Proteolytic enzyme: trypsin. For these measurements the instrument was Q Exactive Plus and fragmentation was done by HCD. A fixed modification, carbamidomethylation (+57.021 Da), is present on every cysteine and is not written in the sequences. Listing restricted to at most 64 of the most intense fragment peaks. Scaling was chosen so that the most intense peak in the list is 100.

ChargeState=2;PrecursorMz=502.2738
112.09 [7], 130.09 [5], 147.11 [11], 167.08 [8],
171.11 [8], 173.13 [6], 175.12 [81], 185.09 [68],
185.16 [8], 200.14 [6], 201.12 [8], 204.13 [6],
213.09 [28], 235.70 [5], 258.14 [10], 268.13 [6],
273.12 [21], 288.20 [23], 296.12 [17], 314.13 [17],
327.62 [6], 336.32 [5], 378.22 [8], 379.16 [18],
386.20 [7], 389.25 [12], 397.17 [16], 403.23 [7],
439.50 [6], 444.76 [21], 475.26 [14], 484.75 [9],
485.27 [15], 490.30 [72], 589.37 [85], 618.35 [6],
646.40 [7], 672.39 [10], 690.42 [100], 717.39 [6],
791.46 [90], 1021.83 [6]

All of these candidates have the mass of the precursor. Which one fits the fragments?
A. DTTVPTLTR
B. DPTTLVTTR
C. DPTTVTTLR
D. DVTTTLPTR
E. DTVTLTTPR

C fits best. How many b and y ions match? 4 for A, 7 for B, 10 for C, 2 for D and 2 for E.

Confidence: firm, 99%
Assignments:
y1 175.12
y2 288.20
y3 389.25
y4 490.30
y5 589.37
y6 690.42
y7 791.46
y8²⁺ 444.76
b2 213.09
b3 314.13
b3-H2O 296.12
b4-H2O 397.17
a2 185.09
internal TV-CO 173.13
internal TV 201.12
imm(R-NH3) 112.09